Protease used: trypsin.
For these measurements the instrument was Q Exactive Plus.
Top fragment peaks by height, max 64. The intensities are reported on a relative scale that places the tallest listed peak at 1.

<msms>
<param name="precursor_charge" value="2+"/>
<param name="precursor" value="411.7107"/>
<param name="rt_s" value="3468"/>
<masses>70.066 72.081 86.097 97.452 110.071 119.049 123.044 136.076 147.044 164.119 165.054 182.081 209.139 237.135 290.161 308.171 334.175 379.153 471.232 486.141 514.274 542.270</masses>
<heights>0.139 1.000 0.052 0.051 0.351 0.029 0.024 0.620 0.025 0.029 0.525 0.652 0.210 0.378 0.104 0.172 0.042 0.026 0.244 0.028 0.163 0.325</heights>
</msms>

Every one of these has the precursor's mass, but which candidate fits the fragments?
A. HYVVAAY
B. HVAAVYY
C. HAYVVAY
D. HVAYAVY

Option D, HVAYAVY. Counting the matched b and y ions gives 1 for A, 3 for B, 2 for C and 5 for D.

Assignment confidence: 98%
Peak labels:
72.081  V immonium
110.071  H immonium
136.076  Y immonium
182.081  y1
209.139  a2
237.135  b2
290.161  b3-H2O
308.171  b3
334.175  y3-H2O
471.232  b4
514.274  a5
542.270  b5